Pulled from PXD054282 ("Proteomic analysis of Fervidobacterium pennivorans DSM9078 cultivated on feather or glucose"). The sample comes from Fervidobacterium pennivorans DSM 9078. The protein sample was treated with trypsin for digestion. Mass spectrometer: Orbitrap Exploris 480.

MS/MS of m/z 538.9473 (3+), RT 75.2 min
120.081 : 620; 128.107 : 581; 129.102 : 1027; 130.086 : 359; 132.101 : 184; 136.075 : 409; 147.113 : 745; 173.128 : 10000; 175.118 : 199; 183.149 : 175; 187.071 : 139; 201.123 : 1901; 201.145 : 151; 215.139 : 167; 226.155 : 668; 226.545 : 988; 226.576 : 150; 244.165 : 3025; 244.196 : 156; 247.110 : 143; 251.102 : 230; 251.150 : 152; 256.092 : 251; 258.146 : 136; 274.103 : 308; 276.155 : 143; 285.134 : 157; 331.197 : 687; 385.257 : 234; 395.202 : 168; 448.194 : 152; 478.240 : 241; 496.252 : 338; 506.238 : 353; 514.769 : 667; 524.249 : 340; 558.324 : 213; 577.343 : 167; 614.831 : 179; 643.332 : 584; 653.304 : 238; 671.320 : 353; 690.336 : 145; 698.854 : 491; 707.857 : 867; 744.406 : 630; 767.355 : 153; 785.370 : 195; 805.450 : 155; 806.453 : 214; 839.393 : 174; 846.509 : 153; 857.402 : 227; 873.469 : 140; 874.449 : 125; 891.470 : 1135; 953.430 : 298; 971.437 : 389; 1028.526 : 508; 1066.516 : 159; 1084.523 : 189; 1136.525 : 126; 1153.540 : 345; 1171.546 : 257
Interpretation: SIEGSLHFWNLSPK [very strong]
Formula: C75H111N19O21
Monoisotopic mass: 1613.8202 Da
Bonds covered: 11 of 13
Protein: ABC-type dipeptide transport system, periplasmic component (Ferpe_1837, H9UEE5)
Location: 474-487
Protein's organism: Fervidobacterium pennivorans
Neutral mass: 1613.820 Da
Order not shown by the fragments: S1-I2, S5-L6
Peak assignments: immonium F (120.081) | y1-H2O (129.102) | y1-NH3 (130.086) | y1 (147.113) | a2 (173.128) | EG internal (187.071) | b2 (201.123) | y2-H2O (226.155) | y2 (244.165) | LH internal (251.150) | EGS-H2O internal (256.092) | GSL internal (258.146) | EGS internal (274.103) | HF internal (285.134) | y3 (331.197) | GSLH internal (395.202) | FWN internal (448.194) | y8^2+ (514.769) | y5 (558.324) | y10^2+ (614.831) | y11^2+ (643.332) | y12-H2O^2+ (698.854) | y12^2+ (707.857) | y6 (744.406) | y7-H2O (873.469) | y7-NH3 (874.449) | y7 (891.470) | y8 (1028.526) | b10-H2O (1153.540) | b10 (1171.546)